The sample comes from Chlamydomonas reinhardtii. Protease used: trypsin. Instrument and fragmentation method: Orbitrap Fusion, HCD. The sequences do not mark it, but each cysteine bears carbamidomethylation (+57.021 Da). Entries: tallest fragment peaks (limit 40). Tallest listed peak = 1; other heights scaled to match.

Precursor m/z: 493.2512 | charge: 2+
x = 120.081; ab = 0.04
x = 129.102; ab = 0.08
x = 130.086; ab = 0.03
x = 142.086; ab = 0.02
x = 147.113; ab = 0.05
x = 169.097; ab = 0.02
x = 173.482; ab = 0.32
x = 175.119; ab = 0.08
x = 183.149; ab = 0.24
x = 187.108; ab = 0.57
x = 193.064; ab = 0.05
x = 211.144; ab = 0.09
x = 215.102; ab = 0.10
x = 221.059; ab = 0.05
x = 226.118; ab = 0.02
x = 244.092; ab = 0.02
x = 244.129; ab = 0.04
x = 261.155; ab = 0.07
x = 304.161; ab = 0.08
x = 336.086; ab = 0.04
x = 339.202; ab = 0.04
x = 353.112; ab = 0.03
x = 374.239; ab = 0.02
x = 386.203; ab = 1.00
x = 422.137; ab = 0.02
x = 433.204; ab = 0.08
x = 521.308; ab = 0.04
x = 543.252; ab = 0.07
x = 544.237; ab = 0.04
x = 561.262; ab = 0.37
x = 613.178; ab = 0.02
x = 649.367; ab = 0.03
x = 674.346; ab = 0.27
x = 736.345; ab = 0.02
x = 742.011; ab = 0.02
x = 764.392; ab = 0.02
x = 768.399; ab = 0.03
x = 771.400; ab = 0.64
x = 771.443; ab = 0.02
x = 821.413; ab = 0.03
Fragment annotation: 175.119 [y1 +R], 304.161 [y2 +E], 433.204 [y3 +E], 561.262 [y4 +Q], 674.346 [y5 +L], 771.400 [y6 +P], 386.203 [y6 2+], 215.102 [b2 +DV], 543.252 [y4-H2O], 544.237 [y4-NH3], 187.108 [a2], 183.149 [internal PL-CO], 211.144 [internal PL], 339.202 [internal PLQ]
What it could be:
  DVPLQEER | 0.99
Modifications: none
Molecular formula: C41H68N12O16
Theoretical neutral mass: 984.4876 Da
Mass error: +0.2 ppm
Share of listed intensity explained: 76%
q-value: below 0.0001